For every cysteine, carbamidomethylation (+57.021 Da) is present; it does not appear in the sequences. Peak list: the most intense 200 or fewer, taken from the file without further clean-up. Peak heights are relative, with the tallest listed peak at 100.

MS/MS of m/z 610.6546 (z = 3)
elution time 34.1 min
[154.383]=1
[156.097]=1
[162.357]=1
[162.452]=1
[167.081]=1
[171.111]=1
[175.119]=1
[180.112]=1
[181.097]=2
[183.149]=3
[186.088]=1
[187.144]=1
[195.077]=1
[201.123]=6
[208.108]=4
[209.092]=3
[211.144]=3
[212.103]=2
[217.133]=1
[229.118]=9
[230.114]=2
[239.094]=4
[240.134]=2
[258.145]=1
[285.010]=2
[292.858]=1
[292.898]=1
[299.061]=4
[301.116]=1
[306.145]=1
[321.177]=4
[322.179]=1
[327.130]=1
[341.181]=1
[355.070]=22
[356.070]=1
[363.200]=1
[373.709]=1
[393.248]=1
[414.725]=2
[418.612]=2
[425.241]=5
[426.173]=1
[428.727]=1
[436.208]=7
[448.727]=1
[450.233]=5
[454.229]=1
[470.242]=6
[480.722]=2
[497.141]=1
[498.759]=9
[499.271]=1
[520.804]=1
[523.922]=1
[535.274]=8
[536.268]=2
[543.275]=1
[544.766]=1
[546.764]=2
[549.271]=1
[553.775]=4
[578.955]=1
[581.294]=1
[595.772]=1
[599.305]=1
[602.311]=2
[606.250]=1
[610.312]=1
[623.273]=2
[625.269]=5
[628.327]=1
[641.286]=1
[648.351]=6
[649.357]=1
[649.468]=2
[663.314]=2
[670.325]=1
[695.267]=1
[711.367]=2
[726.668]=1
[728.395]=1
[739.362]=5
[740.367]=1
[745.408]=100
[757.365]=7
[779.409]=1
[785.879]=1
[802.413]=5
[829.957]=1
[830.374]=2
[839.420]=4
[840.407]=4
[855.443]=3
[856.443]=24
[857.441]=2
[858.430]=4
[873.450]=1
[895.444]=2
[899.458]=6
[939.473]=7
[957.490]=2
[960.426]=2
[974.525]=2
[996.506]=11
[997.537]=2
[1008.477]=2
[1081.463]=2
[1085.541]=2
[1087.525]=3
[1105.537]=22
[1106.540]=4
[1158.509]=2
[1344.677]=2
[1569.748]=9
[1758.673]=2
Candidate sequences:
1) VEEKPSSVTQPLVDSSK, probability 99%
Modified residues: none | Elemental formula: C78H132N20O30 | Theoretical neutral mass: 1828.9418 Da | Mass error: +0.1 ppm | Share of listed intensity explained: 53% | Bond coverage: 10 of 16 | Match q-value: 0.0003 | Protein match: Solute carrier family 2, facilitated glucose transporter member 3-like isoform X1 (LOC113092189, A0A6P6NXX9) | Protein positions: 521-537 | Measured neutral mass: 1828.942 Da | Order not shown by the fragments: V1-E2, E3-K4, P5-S7, S15-K17
Explained peaks: 321.177 [y3+], 436.208 [y4+], 535.274 [y5+], 648.351 [y6+], 745.408 [y7+], 974.525 [y9+], 1344.677 [y13+], 229.118 [b2+], 757.365 [b7+], 856.443 [b8+], 428.727 [b8++], 957.490 [b9+], 1085.541 [b10+], 543.275 [b10++], 728.395 [y7-NH3+], 855.443 [y8-H2O+], 739.362 [b7-H2O+], 839.420 [b8-NH3+], 939.473 [b9-H2O+], 470.242 [b9-H2O++], 201.123 [a2+], 183.149 [int. PL-CO], 211.144 [int. PL], 212.103 [int. TQ-H2O], 230.114 [int. TQ], 240.134 [int. EK-H2O], 258.145 [int. EK], 425.241 [int. PLVD], 599.305 [int. PLVDSS], 322.179 [y3+ isotope], 649.357 [y6+ isotope], 740.367 [b7-H2O+ isotope], 857.441 [b8+ isotope]

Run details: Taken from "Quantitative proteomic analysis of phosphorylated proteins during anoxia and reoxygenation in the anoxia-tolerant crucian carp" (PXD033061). Source species: Carassius carassius. Sample conditions: material: brain; extract: phosphopeptides (TiO2 enrichment). Peptides were generated by digestion with trypsin. The instrument used was Q Exactive.